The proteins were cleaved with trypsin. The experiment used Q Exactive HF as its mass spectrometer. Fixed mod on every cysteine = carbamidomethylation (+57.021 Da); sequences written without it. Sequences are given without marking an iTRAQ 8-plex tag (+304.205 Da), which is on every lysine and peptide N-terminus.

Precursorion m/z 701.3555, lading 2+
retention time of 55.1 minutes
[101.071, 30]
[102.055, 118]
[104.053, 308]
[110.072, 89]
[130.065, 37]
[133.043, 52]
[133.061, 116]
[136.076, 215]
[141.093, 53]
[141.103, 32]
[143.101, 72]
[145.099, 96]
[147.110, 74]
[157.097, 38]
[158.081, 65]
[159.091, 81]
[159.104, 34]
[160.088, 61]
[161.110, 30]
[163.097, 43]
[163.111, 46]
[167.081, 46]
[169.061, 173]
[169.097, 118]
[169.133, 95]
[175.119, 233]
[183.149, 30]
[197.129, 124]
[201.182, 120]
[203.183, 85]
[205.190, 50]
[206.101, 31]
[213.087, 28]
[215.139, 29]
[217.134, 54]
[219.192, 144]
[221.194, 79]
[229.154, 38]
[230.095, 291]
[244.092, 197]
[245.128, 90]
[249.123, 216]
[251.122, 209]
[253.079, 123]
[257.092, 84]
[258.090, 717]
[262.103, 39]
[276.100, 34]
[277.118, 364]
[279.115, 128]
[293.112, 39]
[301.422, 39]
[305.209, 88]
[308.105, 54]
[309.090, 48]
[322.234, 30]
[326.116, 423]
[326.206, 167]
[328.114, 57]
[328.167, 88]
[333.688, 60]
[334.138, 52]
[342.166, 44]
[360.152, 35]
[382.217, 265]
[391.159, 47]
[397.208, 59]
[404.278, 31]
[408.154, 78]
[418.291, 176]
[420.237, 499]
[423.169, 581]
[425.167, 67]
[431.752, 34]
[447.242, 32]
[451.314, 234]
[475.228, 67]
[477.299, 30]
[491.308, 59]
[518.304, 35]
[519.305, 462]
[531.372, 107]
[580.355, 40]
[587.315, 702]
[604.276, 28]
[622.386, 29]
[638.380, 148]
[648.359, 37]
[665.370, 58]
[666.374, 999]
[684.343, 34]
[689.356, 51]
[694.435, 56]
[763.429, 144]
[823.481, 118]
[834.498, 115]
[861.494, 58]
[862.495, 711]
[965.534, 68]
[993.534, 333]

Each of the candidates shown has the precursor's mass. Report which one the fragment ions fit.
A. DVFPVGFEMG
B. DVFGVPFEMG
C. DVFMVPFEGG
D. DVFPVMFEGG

The answer is D. Matching b and y ions: 5 for A, 3 for B, 6 for C and 8 for D.

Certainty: almost certain, 99%
Assignments: 666.374 -> b3+, 862.495 -> b5+, 420.237 -> b1+, 519.305 -> b2+, 993.534 -> b6+, 104.053 -> immonium M, 244.092 -> y3-H2O+, 638.380 -> a3+, 763.429 -> b4+, 102.055 -> immonium E, 133.061 -> y2+, 834.498 -> a5+, 328.167 -> int. PVM, 408.154 -> int. MFE, 965.534 -> a6+, 491.308 -> a2+, 334.138 -> int. FEG, 391.159 -> y4-H2O+, 262.103 -> y3+, 648.359 -> b3-H2O+, 604.276 -> int. PVMFE